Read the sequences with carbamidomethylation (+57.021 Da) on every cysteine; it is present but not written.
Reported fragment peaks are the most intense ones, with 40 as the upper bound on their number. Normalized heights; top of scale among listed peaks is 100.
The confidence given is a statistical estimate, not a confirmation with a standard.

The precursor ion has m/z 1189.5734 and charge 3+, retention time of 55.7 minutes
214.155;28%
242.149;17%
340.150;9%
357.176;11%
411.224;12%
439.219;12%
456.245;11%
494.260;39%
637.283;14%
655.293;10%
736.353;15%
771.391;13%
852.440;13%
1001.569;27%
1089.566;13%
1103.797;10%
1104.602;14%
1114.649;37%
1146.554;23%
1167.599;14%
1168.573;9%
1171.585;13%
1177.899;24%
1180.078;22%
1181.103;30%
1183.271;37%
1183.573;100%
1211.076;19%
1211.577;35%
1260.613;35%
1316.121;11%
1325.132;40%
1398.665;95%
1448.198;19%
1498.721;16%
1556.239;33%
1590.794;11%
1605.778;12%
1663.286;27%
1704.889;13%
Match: QIDVDTVFEVEDENMVLASYKQGYWLPSYK [probable]
Modifications: none | Theoretical neutral mass: 3565.6963 Da | Error: +0.6 ppm | Matched intensity: 68% | Backbone bonds with an ion: 12 of 29 | Residues whose order the peaks leave open: Q1-I2, E11-V16, A18-L26, P27-K30
Fragment ions:
ion	m/z
y4	494.260
y13	1590.794
y14(2+)	852.440
y20(2+)	1211.076
y21(2+)	1260.613
y22(2+)	1325.132
y23(2+)	1398.665
y24(2+)	1448.198
y25(2+)	1498.721
y26(2+)	1556.239
y27(2+)	1605.778
y28(2+)	1663.286
b2	242.149
b3	357.176
b4	456.245
b7	771.391
b10	1146.554
y22-18(2+)	1316.121
b3-17	340.150
b4-17	439.219
b6-17	655.293
a2	214.155
precursor-18(3+)	1183.573
y20(2+) iso1	1211.577

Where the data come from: Sample conditions: run type: standard. Fragmentation was done with HCD. Material: synthetic peptides.